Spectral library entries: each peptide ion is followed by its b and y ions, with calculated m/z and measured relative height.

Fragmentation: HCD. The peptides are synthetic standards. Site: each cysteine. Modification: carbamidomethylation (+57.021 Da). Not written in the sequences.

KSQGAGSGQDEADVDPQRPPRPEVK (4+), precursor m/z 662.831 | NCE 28
147.11 Th, 0.13 = y1
216.13 Th, 0.07 = b2
246.18 Th, 0.24 = y2
308.66 Th, 0.02 = b7²⁺
337.17 Th, 0.10 = b8²⁺
344.19 Th, 0.13 = b3
401.20 Th, 0.11 = b9²⁺
401.90 Th, 0.15 = y10³⁺
458.71 Th, 0.28 = b10²⁺
472.25 Th, 0.23 = b5
473.27 Th, 0.10 = y12³⁺
511.61 Th, 0.06 = y13³⁺
523.23 Th, 0.24 = b11²⁺
529.27 Th, 0.11 = b6
535.29 Th, 0.13 = y14³⁺
558.75 Th, 0.07 = b12²⁺
578.30 Th, 0.07 = y15³⁺
602.35 Th, 0.85 = y10²⁺
616.30 Th, 0.25 = b7
616.65 Th, 0.18 = y16³⁺
659.33 Th, 0.24 = y17³⁺
659.86 Th, 0.32 = y11²⁺
673.33 Th, 0.23 = b8
678.34 Th, 0.05 = y18³⁺
707.35 Th, 0.03 = y19³⁺
709.40 Th, 0.38 = y12²⁺
726.35 Th, 0.04 = b21³⁺
726.36 Th, 0.04 = y20³⁺
766.91 Th, 0.85 = y13²⁺
769.04 Th, 0.02 = y22³⁺
801.38 Th, 0.20 = b9
801.71 Th, 0.18 = b23³⁺
802.43 Th, 1.00 = y14²⁺
822.48 Th, 0.02 = y7
834.74 Th, 0.04 = b24³⁺
840.74 Th, 0.05 = y24³⁺
866.95 Th, 0.27 = y15²⁺
924.47 Th, 0.51 = y16²⁺
988.50 Th, 0.02 = y17²⁺
1045.45 Th, 0.05 = b11
1231.52 Th, 0.03 = b13

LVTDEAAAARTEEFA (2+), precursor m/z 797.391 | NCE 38
213.16 Th, 0.75 = b2
237.12 Th, 0.25 = y2
314.21 Th, 0.11 = b3
429.23 Th, 0.06 = b4
583.28 Th, 0.06 = y11²⁺
752.36 Th, 0.25 = y6
823.39 Th, 0.51 = y7
894.43 Th, 0.76 = y8
965.47 Th, 1.00 = y9
998.53 Th, 0.06 = b10
1036.51 Th, 0.87 = y10
1165.55 Th, 0.48 = y11
1228.62 Th, 0.08 = b12
1280.58 Th, 0.29 = y12
1357.66 Th, 0.09 = b13
1381.62 Th, 0.71 = y13
1480.69 Th, 0.04 = y14

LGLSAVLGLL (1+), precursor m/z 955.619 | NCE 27
245.19 Th, 0.03 = y2
284.20 Th, 0.11 = b3
302.21 Th, 0.05 = y3
371.23 Th, 0.11 = b4
415.29 Th, 0.05 = y4
442.27 Th, 0.24 = b5
514.36 Th, 0.09 = y5
541.33 Th, 1.00 = b6
654.42 Th, 0.43 = b7
672.43 Th, 0.03 = y7
711.44 Th, 0.81 = b8
824.52 Th, 0.72 = b9

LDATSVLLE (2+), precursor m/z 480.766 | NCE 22
148.06 Th, 1.00 = y1
261.14 Th, 0.66 = y2
374.23 Th, 0.11 = y3
587.30 Th, 0.33 = b6
700.39 Th, 0.57 = b7
813.47 Th, 0.10 = b8